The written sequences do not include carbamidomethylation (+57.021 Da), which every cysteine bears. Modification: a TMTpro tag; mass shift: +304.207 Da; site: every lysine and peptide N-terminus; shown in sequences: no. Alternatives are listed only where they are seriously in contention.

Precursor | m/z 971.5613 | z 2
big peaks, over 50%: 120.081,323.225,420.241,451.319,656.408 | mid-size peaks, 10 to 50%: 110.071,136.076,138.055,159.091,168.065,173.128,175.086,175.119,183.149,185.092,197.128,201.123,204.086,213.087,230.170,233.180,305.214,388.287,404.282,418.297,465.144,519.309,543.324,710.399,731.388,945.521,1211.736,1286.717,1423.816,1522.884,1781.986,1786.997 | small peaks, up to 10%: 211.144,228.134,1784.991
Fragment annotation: 175.12 [y1]; 543.32 [y5]; 656.41 [y6]; 1211.74 [y11]; 1423.82 [y13]; 1522.88 [y14]; 420.24 [b1]; 519.31 [b2]; 731.39 [b4]; 945.52 [b6]; 1286.72 [b9]; 305.21 [intact tag]
Putative peptide: DVPDLTLIDLPGITR - 99%
Formula: C81[13C]7H149N19[15N]2O27
Matched intensity: 39%
Protein: Interferon-induced GTP-binding protein Mx1 (MX1, P20591)
Position in protein: 170-184
Organism: Homo sapiens
Precursor neutral mass: 1941.108 Da
Order taken from the database: P3-D4, L5-T6, L7-D9, P11-T14

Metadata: Species of origin: Homo sapiens. The protein sample was treated with trypsin for digestion. Instrument = Orbitrap Exploris 480; fragmentation = HCD.